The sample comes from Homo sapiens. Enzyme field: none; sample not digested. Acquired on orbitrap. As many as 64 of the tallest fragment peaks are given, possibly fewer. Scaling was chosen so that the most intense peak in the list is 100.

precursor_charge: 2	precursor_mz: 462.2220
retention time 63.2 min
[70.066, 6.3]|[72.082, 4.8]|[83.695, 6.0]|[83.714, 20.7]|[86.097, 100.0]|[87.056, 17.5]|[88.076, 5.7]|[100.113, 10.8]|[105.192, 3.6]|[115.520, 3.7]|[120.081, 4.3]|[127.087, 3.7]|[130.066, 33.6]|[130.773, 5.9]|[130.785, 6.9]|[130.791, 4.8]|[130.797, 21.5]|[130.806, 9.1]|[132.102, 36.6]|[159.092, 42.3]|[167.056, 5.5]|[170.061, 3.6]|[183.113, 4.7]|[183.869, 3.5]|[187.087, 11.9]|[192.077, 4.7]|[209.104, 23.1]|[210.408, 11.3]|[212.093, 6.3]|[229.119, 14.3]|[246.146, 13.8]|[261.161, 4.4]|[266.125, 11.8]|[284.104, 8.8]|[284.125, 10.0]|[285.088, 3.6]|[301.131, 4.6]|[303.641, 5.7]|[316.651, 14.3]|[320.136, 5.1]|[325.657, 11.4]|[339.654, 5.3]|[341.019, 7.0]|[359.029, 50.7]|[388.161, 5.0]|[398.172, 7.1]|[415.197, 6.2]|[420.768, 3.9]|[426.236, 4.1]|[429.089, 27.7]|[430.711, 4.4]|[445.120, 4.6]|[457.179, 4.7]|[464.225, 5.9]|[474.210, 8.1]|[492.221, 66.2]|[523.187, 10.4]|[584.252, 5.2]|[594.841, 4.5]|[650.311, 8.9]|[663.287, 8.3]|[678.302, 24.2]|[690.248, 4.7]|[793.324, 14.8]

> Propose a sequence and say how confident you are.
AHGPEWNL
Confidence in the match: almost certain

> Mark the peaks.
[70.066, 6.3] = imm P|[72.082, 4.8] = unknown|[83.695, 6.0] = unknown|[83.714, 20.7] = unknown|[86.097, 100.0] = imm L/I|[87.056, 17.5] = imm N|[88.076, 5.7] = unknown|[100.113, 10.8] = unknown|[105.192, 3.6] = unknown|[115.520, 3.7] = unknown|[120.081, 4.3] = unknown|[127.087, 3.7] = unknown|[130.066, 33.6] = unknown|[130.773, 5.9] = unknown|[130.785, 6.9] = unknown|[130.791, 4.8] = unknown|[130.797, 21.5] = unknown|[130.806, 9.1] = unknown|[132.102, 36.6] = y_1|[159.092, 42.3] = imm W|[167.056, 5.5] = unknown|[170.061, 3.6] = unknown|[183.113, 4.7] = unknown|[183.869, 3.5] = unknown|[187.087, 11.9] = unknown|[192.077, 4.7] = unknown|[209.104, 23.1] = b_2|[210.408, 11.3] = unknown|[212.093, 6.3] = unknown|[229.119, 14.3] = y_2-NH3|[246.146, 13.8] = y_2|[261.161, 4.4] = unknown|[266.125, 11.8] = b_3|[284.104, 8.8] = unknown|[284.125, 10.0] = GPE internal|[285.088, 3.6] = unknown|[301.131, 4.6] = WN internal|[303.641, 5.7] = unknown|[316.651, 14.3] = unknown|[320.136, 5.1] = unknown|[325.657, 11.4] = unknown|[339.654, 5.3] = b_6²⁺|[341.019, 7.0] = unknown|[359.029, 50.7] = unknown|[388.161, 5.0] = b_7-NH3²⁺|[398.172, 7.1] = unknown|[415.197, 6.2] = y_3-NH3|[420.768, 3.9] = unknown|[426.236, 4.1] = unknown|[429.089, 27.7] = unknown|[430.711, 4.4] = unknown|[445.120, 4.6] = unknown|[457.179, 4.7] = unknown|[464.225, 5.9] = a_5|[474.210, 8.1] = b_5-H2O|[492.221, 66.2] = b_5|[523.187, 10.4] = unknown|[584.252, 5.2] = unknown|[594.841, 4.5] = unknown|[650.311, 8.9] = unknown|[663.287, 8.3] = unknown|[678.302, 24.2] = b_6|[690.248, 4.7] = unknown|[793.324, 14.8] = unknown

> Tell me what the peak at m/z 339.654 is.
The peak at m/z 339.654 is assigned to b_6²⁺, which represents the first 6 residues (AHGPEW), charge 2+.

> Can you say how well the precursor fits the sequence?
theoretical_mz=462.2221; error=-0.3 ppm.